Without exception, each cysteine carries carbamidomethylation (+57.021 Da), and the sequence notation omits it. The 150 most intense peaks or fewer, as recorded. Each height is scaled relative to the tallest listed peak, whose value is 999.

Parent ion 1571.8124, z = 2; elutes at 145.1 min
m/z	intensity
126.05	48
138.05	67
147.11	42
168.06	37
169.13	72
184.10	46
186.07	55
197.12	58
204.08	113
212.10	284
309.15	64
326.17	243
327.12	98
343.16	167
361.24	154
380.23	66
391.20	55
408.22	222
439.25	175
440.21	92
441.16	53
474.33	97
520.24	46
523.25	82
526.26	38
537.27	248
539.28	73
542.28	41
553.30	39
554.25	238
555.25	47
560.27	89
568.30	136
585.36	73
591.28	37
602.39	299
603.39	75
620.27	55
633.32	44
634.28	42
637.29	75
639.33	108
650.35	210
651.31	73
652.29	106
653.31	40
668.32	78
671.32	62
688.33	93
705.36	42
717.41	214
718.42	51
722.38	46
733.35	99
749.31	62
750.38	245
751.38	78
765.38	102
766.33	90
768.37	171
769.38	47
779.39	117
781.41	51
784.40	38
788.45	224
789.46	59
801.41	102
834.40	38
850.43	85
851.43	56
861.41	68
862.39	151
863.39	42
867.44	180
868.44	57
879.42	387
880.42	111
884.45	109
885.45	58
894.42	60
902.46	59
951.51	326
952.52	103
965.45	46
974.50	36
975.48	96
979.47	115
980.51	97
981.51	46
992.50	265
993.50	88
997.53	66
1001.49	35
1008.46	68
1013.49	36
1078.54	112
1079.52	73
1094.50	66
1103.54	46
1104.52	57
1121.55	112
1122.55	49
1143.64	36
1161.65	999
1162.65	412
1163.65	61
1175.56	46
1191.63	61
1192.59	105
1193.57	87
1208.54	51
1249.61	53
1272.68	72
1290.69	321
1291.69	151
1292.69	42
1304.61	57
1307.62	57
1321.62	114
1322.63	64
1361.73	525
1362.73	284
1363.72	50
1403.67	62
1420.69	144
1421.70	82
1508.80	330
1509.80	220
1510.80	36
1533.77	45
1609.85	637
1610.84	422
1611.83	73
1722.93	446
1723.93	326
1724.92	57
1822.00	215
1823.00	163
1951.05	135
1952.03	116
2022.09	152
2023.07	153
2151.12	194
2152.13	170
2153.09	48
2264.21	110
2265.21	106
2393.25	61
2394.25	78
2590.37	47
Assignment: INDPNPVEIEAEVITFAEPIYADQLTIK
Confidence in the match: 0.99
Formula: C143H224N32O47 | Explained intensity: 72% | Backbone bonds with an ion: 22 of 27 | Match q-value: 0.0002 | Protein: AAEL008829-PA (AaeL_AAEL008829, A0A1S4FKP5) | Location: 1459-1486 | Species: Aedes aegypti | Order not shown by the fragments: I1-D3, P19-I20, T26-K28
Ion assignments: {"309.15": "int(PNP)", "326.17": "int(PVE)", "343.16": "b(3)", "361.24": "y(3)", "408.22": "int(PNPV)", "439.25": "int(PVEI)", "440.21": "b(4)", "474.33": "y(4)", "554.25": "b(5)", "555.25": "b(5) M+1", "560.27": "int(PIYAD)", "568.30": "int(PVEIE)", "585.36": "y(5)-NH3", "602.39": "y(5)", "603.39": "y(5) M+1", "634.28": "b(6)-NH3", "639.33": "int(PVEIEA)", "650.35": "int(PNPVEI)", "651.31": "b(6)", "688.33": "int(PIYADQ)", "717.41": "y(6)", "718.42": "y(6) M+1", "722.38": "a(7)", "733.35": "b(7)-NH3", "750.38": "b(7)", "751.38": "b(7) M+1", "788.45": "y(7)", "789.46": "y(7) M+1", "851.43": "a(8)", "861.41": "b(8)-H2O", "862.39": "b(8)-NH3", "863.39": "b(8)-NH3 M+1", "879.42": "b(8)", "880.42": "b(8) M+1", "951.51": "y(8)", "952.52": "y(8) M+1", "974.50": "b(9)-H2O", "975.48": "b(9)-NH3", "992.50": "b(9)", "993.50": "b(9) M+1", "1103.54": "b(10)-H2O", "1104.52": "b(10)-NH3", "1121.55": "b(10)", "1122.55": "b(10) M+1", "1143.64": "y(10)-H2O", "1161.65": "y(10)", "1162.65": "y(10) M+1", "1163.65": "y(10) M+2", "1175.56": "b(11)-NH3", "1192.59": "b(11)", "1272.68": "y(11)-H2O", "1290.69": "y(11)", "1291.69": "y(11) M+1", "1292.69": "y(11) M+2", "1321.62": "b(12)", "1322.63": "b(12) M+1", "1361.73": "y(12)", "1362.73": "y(12) M+1", "1363.72": "y(12) M+2", "1403.67": "b(13)-NH3", "1420.69": "b(13)", "1421.70": "b(13) M+1", "1508.80": "y(13)", "1509.80": "y(13) M+1", "1510.80": "y(13) M+2", "1533.77": "b(14)", "1609.85": "y(14)", "1610.84": "y(14) M+1", "1611.83": "y(14) M+2", "1722.93": "y(15)", "1723.93": "y(15) M+1", "1822.00": "y(16)", "1823.00": "y(16) M+1", "1951.05": "y(17)", "2022.09": "y(18)", "2151.12": "y(19)", "2152.13": "y(19) M+1", "2264.21": "y(20)", "2265.21": "y(20) M+1", "2393.25": "y(21)", "2394.25": "y(21) M+1"}

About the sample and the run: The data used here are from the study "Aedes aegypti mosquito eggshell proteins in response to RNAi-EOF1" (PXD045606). Source organism: Aedes aegypti aegypti. Eggshells enriched by Dounce homogenization and filtration, extracted in 6 M guanidine HCl, ethanol precipitated, run 1 cm into SDS-PAGE gel, in-gel trypsin/LysC digestion, Q Exactive Plus nanoESI LC-MS/MS. Experimental condition: material: eggshell from mature ovarian follicles; extract: 6 M guanidine hydrochloride extraction, gel band; time: 4 days after blood meal. The enzyme used for digestion was trypsin. Measured on Q Exactive Plus.